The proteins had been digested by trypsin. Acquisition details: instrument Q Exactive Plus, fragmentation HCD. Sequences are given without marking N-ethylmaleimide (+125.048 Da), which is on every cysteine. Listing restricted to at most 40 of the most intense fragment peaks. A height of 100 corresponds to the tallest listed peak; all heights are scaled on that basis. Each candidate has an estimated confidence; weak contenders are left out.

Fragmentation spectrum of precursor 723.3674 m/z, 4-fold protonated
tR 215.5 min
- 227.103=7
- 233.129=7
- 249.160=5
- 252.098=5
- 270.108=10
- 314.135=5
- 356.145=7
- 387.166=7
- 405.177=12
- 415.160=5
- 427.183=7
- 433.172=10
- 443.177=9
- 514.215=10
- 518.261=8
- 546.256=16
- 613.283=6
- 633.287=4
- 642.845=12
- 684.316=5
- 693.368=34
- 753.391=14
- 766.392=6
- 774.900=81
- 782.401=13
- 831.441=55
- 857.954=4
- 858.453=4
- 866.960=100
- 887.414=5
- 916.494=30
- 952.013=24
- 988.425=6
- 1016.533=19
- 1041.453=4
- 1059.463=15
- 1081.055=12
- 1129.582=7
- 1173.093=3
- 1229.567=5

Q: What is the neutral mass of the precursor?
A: 2889.440 Da [(m/z − 1.00728) × 4].

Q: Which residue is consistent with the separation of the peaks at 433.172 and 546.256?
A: The spacing comes out at 113.084. That corresponds to leucine or isoleucine (L/I), residue mass 113.084.

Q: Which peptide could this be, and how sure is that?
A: DGPYISPEEAVAIYTTTVHWLESRR
Probability: 99%

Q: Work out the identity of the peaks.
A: 227.103 -> int. PE, 252.098 -> b3-H2O, 270.108 -> b3, 314.135 -> int. SPE, 356.145 -> int. PEE, 405.177 -> a4, 415.160 -> b4-H2O, 427.183 -> int. PEEA, 433.172 -> b4, 443.177 -> int. SPEE, 518.261 -> a5, 546.256 -> b5, 633.287 -> b6, 642.845 -> y10^2, 693.368 -> y11^2, 753.391 -> y19^3, 766.392 -> y12-NH3^2, 774.900 -> y12^2, 782.401 -> y20^3, 831.441 -> y13^2, 857.954 -> y14-H2O^2, 858.453 -> y14-NH3^2, 866.960 -> y14^2, 916.494 -> y15^2, 952.013 -> y16^2, 988.425 -> b9, 1016.533 -> y17^2, 1041.453 -> b10-H2O, 1059.463 -> b10, 1081.055 -> y18^2, 1129.582 -> y19^2, 1173.093 -> y20^2, 1229.567 -> b12

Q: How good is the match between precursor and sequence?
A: Using the theoretical m/z of 723.3647, one obtains an error of +3.7 ppm.

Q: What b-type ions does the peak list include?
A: b3, b4, b5, b6, b9, b10 and b12.